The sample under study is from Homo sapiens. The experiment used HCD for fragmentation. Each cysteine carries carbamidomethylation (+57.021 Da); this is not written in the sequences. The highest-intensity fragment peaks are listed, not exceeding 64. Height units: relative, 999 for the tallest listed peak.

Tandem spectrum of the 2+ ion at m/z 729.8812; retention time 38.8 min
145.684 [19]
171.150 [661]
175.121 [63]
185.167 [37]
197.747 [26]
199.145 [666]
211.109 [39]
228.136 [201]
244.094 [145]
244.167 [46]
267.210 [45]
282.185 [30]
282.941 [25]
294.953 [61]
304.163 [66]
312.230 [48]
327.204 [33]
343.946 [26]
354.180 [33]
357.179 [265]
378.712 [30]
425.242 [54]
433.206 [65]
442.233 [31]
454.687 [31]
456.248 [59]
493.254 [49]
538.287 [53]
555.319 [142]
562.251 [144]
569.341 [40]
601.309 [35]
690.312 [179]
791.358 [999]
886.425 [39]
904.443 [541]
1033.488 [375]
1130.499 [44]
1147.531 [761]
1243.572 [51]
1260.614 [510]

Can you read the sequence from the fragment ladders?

The neutral mass is 1457.748 Da for the 2+ precursor at m/z 729.8812.

y series read C-terminus first; origin at water plus a proton (19.018):
y1 175.121: +156.103 = R
y2 304.163: +129.042 = E
y3 433.206: +129.043 = E
y4 562.251: +129.045 = E
y5 690.312: +128.061 = Q
y6 791.358: +101.046 = T
y7 904.443: +113.085 = L/I
y8 1033.488: +129.045 = E
y9 1147.531: +114.043 = N
y10 1260.614: +113.083 = L/I
The whole peptide (MH+) lies 198.14 above the last y ion, matching possibly V + V

Stepping through the b ions from the N-terminus, beginning from a proton (1.007):
b2 199.145: +198.138 = possibly V + V
b3 312.230: +113.085 = L/I
b5 555.319: +243.089 = tentatively D + Q, or E + N, or G + W, order unknown

What the steps support is <gap 198.138>LNELTQEEER; they leave the rest open. I and L are not distinguished.

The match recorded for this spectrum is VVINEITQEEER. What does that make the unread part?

198.138 = VV (calculated 198.137)
The peptide's calculated mass is 1457.736 Da.

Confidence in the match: 99%
Fragment annotation: a2+ = 171.150; y1+ = 175.121; b2+ = 199.145; IN internal = 228.136; NE internal = 244.094; y2+ = 304.163; b3+ = 312.230; VIN internal = 327.204; INE internal = 357.179; y3+ = 433.206; VINE internal = 456.248; b5-NH3+ = 538.287; b5+ = 555.319; y4+ = 562.251; y5+ = 690.312; y6+ = 791.358; y7-H2O+ = 886.425; y7+ = 904.443; y8+ = 1033.488; y9-NH3+ = 1130.499; y9+ = 1147.531; y10+ = 1260.614